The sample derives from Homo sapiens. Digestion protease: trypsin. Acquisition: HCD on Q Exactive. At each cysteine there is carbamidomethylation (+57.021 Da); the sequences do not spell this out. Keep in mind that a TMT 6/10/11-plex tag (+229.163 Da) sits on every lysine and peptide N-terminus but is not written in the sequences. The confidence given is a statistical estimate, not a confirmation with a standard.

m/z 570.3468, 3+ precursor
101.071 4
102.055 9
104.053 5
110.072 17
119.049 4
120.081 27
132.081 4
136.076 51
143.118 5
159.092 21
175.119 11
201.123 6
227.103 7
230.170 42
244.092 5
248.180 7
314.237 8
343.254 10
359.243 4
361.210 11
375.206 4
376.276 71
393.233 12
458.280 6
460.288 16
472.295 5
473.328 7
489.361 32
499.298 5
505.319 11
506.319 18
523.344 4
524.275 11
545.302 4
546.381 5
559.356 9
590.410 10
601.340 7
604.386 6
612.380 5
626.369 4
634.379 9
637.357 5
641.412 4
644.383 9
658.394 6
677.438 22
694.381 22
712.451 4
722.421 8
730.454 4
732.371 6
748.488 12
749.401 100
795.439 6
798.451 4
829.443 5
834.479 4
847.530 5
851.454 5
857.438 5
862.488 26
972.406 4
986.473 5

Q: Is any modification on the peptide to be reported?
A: Negative.

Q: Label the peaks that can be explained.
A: y1 +K 376.276, y2 +L 489.361, y3 +T 590.410, y4 +S 677.438, y5 +A 748.488, b1 +Y 393.233, b2 +I 506.319, b3 +Q 634.379, b4 +D 749.401, b5 +I 862.488, b4-NH3 732.371, int(QD) 244.092, Q immonium 101.071, Y immonium 136.076, whole tag 230.170

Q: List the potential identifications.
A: YIQDIVASTLK
Estimated confidence: 0.99
Other candidates: none

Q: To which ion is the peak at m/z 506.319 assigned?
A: m/z 506.319 is identified as b2, representing the first 2 residues (YI), charge 1+.

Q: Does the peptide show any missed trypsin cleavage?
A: No, none.

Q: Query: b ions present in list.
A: b1, b2, b3, b4 and b5.

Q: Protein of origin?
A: Aldehyde oxidase (AOX1, Q06278), residues 780 to 790.